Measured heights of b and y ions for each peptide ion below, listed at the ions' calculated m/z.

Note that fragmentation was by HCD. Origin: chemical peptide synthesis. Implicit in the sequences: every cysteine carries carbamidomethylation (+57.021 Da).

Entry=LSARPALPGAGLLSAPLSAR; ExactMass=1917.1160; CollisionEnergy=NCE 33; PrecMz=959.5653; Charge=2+
175.119 [4099] y1
201.123 [500] b2
246.156 [300] y2
333.188 [300] y3
428.262 [8100] b4
496.288 [400] b11^2
543.325 [1700] y5
552.830 [500] b12^2
596.352 [1000] b6
605.351 [1300] y13^2
614.362 [800] y6
701.394 [1000] y7
709.436 [2500] b7
745.938 [400] y16^2
814.478 [300] y8
823.989 [500] y17^2
859.507 [900] y18^2
927.562 [300] y9
934.547 [400] b10
984.584 [1100] y10
991.568 [500] b11
1104.652 [1200] b12
1209.695 [9999] y13
1217.736 [1100] b13
1304.769 [1000] b14
1322.779 [1100] y14
1375.806 [3401] b15
1490.869 [7099] y16
1585.942 [500] b17
1744.012 [400] b19

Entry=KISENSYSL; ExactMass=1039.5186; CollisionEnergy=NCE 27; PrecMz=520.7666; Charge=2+
132.102 [5400] y1
219.134 [9999] y2
242.186 [400] b2
329.218 [300] b3
330.172 [400] b6^2
382.197 [400] y3
411.703 [300] b7^2
455.219 [1999] b8^2
458.261 [500] b4
572.304 [600] b5
583.272 [100] y5
659.336 [3899] b6
799.347 [100] y7
822.399 [7099] b7
909.431 [5000] b8

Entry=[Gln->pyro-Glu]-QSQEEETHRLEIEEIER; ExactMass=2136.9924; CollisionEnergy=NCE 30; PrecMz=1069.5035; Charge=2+
175.119 [9999] y1
304.162 [600] y2
327.130 [800] b3
417.246 [3501] y3
456.173 [700] b4
546.288 [3899] y4
585.215 [400] b5
662.354 [1899] y10^2
675.331 [500] y5
675.800 [700] b11^2
712.878 [5400] y11^2
732.342 [500] b12^2
777.400 [5000] y12^2
788.415 [3200] y6
796.863 [1800] b13^2
841.921 [5698] y13^2
861.384 [3501] b14^2
906.442 [400] y14^2
917.457 [900] y7
917.926 [1300] b15^2
952.364 [800] b8
982.448 [1100] b16^2
1030.542 [3000] y8
1108.465 [1200] b9
1186.643 [500] y9
1221.549 [600] b10
1350.592 [1899] b11
1463.676 [500] b12
1592.719 [1600] b13
1721.761 [1200] b14
1963.888 [1700] b16

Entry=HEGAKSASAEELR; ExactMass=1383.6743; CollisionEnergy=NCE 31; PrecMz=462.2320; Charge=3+
175.119 [1899] y1
262.135 [400] b5^2
267.109 [4799] b2
288.203 [4599] y2
305.651 [2800] b6^2
309.166 [200] y5^2
324.130 [900] b3
341.169 [3000] b7^2
352.682 [400] y6^2
384.685 [600] b8^2
388.201 [200] y7^2
395.167 [3798] b4
417.246 [2500] y3
420.204 [500] b9^2
484.725 [400] b10^2
495.764 [1000] y9^2
523.262 [2800] b5
531.283 [300] y10^2
546.288 [5497] y4
549.247 [900] b11^2
559.794 [2199] y11^2
610.294 [500] b6
617.325 [6498] y5
624.315 [3100] y12^2
681.331 [500] b7
704.357 [9999] y6
768.363 [100] b8
775.394 [3999] y7
862.427 [3701] y8

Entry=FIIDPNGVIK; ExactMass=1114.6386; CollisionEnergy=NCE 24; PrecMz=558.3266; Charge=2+
147.113 [200] y1
260.197 [100] y2
261.160 [4799] b2
314.195 [200] y6^2
374.244 [500] b3
428.250 [400] y8^2
484.792 [200] y9^2
489.271 [600] b4
627.382 [2900] y6
742.409 [2900] y7
855.493 [9999] y8
968.578 [200] y9